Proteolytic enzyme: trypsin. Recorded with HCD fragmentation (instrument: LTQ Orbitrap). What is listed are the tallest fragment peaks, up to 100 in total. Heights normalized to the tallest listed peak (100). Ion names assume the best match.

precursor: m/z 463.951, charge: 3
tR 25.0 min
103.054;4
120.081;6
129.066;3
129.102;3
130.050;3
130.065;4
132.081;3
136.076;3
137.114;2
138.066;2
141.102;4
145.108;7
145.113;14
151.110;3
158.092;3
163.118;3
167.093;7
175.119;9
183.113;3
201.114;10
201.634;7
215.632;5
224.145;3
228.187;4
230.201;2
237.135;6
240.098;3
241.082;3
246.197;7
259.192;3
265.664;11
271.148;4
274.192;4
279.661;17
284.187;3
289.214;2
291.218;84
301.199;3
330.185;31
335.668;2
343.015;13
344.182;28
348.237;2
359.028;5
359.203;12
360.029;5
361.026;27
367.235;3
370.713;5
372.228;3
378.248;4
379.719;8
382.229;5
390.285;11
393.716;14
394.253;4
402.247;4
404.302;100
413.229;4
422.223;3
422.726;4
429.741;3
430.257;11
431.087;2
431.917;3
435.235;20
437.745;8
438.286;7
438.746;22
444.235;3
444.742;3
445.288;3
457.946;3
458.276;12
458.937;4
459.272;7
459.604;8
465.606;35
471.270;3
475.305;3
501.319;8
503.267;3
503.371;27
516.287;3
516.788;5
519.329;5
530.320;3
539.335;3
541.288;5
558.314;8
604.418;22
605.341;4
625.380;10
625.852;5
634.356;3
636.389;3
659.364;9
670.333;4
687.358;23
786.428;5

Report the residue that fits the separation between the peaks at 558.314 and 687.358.
The residue matching the gap of 129.044 is glutamate (E), residue mass 129.043.

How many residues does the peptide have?
Number of residues: 9.

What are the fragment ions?
291.22 y1 +K[iTRAQ4plex], 404.30 y2 +L, 503.37 y3 +V, 604.42 y4 +T, 151.11 b1++ +[iTRAQ4plex]-R, 430.26 b2 +E, 215.63 b2++, 558.31 b3 +Q, 279.66 b3++, 687.36 b4 +E, 344.18 b4++, 786.43 b5 +V, 393.72 b5++, 274.19 y1-NH3, 413.23 b2-NH3, 541.29 b3-NH3, 271.15 b3-NH3++, 670.33 b4-NH3, 335.67 b4-NH3++, 435.24 b6-H2O++, 530.32 a3, 659.36 a4, 457.95 precursor-H2O+++, 458.28 precursor-NH3+++

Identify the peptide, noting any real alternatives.
[iTRAQ4plex]-REQEVTVLK[iTRAQ4plex]
Confidence: firm

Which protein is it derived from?
Myosin-11 (MYH11, P35749), residues 1172 to 1180.

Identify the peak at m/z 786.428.
The ion observed at m/z 786.428 is b5. It represents the first 5 residues (REQEV), charge 1+.

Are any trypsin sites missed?
1 missed, following R1.